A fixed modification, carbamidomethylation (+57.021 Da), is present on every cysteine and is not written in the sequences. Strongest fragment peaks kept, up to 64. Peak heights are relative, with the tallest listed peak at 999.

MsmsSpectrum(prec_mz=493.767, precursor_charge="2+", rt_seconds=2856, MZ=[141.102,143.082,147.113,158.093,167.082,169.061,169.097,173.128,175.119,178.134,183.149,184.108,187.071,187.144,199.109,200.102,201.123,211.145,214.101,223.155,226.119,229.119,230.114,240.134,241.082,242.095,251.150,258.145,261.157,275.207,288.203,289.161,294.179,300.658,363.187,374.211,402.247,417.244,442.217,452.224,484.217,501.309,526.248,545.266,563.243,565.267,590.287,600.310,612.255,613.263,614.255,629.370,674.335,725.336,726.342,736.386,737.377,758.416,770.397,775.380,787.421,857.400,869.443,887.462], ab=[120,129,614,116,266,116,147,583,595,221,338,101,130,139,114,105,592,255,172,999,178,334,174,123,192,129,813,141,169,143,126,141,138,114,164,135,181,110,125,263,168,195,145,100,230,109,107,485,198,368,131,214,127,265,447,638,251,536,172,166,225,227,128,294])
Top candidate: VEEQVNLR
Conf.: high, 99%
Modifications: none
Theoretical neutral mass: 985.5193 Da
Share of listed intensity explained: 21%
Bonds covered: 7 of 7
Neutral mass: 985.519 Da
Residues whose order the peaks leave open: none
Marked peaks: 158.093 (y1-NH3) | 175.119 (y1) | 201.123 (a2) | 229.119 (b2) | 288.203 (y2) | 402.247 (y3) | 501.309 (y4) | 629.370 (y5) | 758.416 (y6) | 869.443 (y7-H2O) | 887.462 (y7)

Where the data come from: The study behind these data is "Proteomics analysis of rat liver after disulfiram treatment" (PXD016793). The sample under study is from Rattus norvegicus. Experimental condition: strain: Sprague-Dawley; material: liver; treatment: none (standard diet alone); dose: 0 mg/kg body weight; medium: standard diet; time: 12 weeks. The digesting enzyme was trypsin. Instrument = Q Exactive; fragmentation = HCD.